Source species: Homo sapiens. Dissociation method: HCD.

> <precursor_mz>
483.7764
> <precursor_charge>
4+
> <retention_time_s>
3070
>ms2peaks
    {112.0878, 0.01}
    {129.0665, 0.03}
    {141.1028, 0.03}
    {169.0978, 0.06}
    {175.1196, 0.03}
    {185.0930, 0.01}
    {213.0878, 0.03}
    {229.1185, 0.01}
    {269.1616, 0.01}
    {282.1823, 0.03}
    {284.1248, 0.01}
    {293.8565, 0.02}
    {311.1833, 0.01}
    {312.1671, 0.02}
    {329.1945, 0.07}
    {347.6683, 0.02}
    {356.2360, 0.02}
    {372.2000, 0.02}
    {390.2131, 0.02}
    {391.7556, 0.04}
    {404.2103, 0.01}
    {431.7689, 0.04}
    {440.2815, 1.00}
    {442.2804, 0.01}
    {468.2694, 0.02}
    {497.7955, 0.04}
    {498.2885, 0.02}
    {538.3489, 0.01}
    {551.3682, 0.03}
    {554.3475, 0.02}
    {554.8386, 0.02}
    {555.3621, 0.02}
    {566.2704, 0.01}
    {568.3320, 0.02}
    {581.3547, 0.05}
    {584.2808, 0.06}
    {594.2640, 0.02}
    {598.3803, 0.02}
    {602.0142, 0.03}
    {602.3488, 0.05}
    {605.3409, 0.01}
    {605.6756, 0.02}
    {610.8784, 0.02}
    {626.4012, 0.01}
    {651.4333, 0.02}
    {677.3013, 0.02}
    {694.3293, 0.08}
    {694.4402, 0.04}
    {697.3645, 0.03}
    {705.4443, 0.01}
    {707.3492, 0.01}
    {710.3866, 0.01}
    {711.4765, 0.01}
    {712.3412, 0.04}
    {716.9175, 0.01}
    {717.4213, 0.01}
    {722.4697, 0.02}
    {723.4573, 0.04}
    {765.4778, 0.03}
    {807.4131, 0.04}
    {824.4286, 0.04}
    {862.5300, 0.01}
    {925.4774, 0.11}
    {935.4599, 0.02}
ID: GATNRPDIIDPAILRPGR 0.70; else GATNRPDLLDPALLRPGR 0.30
The sequence fits with Ile and with Leu.
Peak annotations (best match): 175.12 = y1, 329.19 = y3, 598.38 = y5, 356.24 = y6^2, 391.76 = y7^2, 440.28 = y8^2, 293.86 = y8^3, 497.80 = y9^2, 610.88 = y11^2, 716.92 = y13^2, 568.33 = y15^3, 602.01 = y16^3, 129.07 = b2, 712.34 = b7, 311.18 = y3-H2O, 312.17 = y3-NH3, 468.27 = y4-NH3, 581.35 = y5-NH3, 694.44 = y6-NH3, 765.48 = y7-NH3, 862.53 = y8-NH3, 431.77 = y8-NH3^2, 694.33 = b7-H2O, 347.67 = b7-H2O^2, 807.41 = b8-H2O, 404.21 = b8-H2O^2, 141.10 = PA-CO internal, 169.10 = PA internal, 185.09 = PD-CO internal, 213.09 = PD internal, 229.12 = DI internal, 282.18 = PAI internal, 284.12 = DPA internal, 372.20 = TNR internal, 551.37 = PAILR internal, 112.09 = R-NH3 immonium, 602.35 = y16^3 M+1, 717.42 = y13^2 M+1